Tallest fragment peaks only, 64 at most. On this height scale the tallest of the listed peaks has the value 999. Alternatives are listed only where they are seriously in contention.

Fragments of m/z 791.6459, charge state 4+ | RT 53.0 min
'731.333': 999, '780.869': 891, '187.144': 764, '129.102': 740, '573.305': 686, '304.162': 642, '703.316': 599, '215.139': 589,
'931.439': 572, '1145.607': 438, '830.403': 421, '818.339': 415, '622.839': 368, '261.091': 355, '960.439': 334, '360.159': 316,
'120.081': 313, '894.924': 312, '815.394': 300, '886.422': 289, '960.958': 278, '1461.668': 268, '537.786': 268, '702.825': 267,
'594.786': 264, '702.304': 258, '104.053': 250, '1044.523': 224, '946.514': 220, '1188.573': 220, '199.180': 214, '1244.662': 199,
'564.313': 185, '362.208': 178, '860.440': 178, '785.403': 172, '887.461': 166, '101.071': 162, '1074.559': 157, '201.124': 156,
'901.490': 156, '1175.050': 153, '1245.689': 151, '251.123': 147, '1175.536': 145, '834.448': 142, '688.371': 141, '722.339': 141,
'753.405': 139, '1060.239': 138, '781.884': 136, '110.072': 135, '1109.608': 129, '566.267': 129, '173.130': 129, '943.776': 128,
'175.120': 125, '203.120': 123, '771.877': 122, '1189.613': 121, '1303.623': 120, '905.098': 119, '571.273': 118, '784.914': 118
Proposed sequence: TLFMKPDIQAVMEVVGTDGSIIDHFDER
Match probability: 99%
Modifications: none | Formula: C139H219N35O45S2 | Mass error: +5.7 ppm | Share of listed intensity explained: 73% | Protein: N-acylglucosamine 2-epimerase (Amuc_1947, B2UNP4) | Species: Akkermansia muciniphila | Precursor neutral mass: 3162.554 Da
Explained peaks: 175.120 y1 | 304.162 y2 | 566.267 y4 | 703.316 y5 | 818.339 y6 | 931.439 y7 | 1044.523 y8 | 1188.573 y10 | 594.786 y10++ | 702.825 y12++ | 1461.668 y13 | 731.333 y13++ | 780.869 y14++ | 830.403 y15++ | 894.924 y16++ | 960.439 y17++ | 215.139 b2 | 362.208 b3 | 946.514 b8 | 1074.559 b9 | 537.786 b9++ | 1145.607 b10 | 573.305 b10++ | 1244.662 b11 | 622.839 b11++ | 688.371 b12++ | 722.339 y13-H2O++ | 886.422 y16-NH3++ | 187.144 a2 | 173.130 internal SI-CO | 201.124 internal SI | 261.091 internal ME | 360.159 internal VME | 101.071 imm(Q) | 104.053 imm(M) | 110.072 imm(H) | 120.081 imm(F)

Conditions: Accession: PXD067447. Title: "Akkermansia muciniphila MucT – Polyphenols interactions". Organism: Akkermansia muciniphila ATCC BAA-835. Experimental condition: strain: MucT (ATCC BAA-835); material: cells; medium: basal medium; treatment: vehicle control; time: 12 h. The proteins had been digested by trypsin. Measured on Orbitrap Exploris 480 (HCD).